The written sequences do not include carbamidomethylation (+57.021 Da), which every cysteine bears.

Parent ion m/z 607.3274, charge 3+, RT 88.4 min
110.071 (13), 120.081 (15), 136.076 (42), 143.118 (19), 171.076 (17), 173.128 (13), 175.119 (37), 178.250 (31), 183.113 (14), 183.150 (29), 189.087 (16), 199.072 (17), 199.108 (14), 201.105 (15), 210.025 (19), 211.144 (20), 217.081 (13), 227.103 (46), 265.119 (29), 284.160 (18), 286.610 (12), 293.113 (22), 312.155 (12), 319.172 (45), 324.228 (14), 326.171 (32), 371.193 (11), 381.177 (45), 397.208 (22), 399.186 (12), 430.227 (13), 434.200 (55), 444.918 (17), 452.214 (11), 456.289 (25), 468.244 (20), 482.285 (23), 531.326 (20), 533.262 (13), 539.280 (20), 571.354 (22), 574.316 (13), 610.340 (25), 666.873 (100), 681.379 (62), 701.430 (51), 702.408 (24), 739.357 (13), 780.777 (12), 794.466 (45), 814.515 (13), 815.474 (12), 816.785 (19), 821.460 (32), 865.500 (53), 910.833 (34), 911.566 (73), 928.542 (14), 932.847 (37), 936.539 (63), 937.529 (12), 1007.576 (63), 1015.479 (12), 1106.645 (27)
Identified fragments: 666.873 [y13^2], 1007.576 [y10], 936.539 [y9], 681.379 [y6], 865.500 [y8], 794.466 [y7], 175.119 [y1], 326.171 [int(PEV)], 1106.645 [y11], 610.340 [y5], 482.285 [y4], 397.208 [int(APEV)], 468.244 [int(PEVAA)], 539.280 [int(PEVAAA)], 199.072 [b2-H2O], 189.087 [a2], 217.081 [b2], 110.071 [immonium H], 399.186 [b4-H2O], 312.155 [b3-H2O], 371.193 [int(EVAA)]
Candidate peptides:
1. ESLSAPEVAAAIAQGIHR, very high
Explained intensity: 40%; Backbone bonds with an ion: 11 of 17; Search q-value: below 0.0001; Precursor neutral mass: 1818.960 Da; Residues whose order the peaks leave open: E1-S2, L3-A5, P6-E7, G15-H17

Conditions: The sample under study is from Moorella thermoacetica ATCC 39073. The sample: strain: ATCC 39073. Digestion enzyme: trypsin. Note that the data were acquired on Orbitrap Fusion Lumos with HCD fragmentation.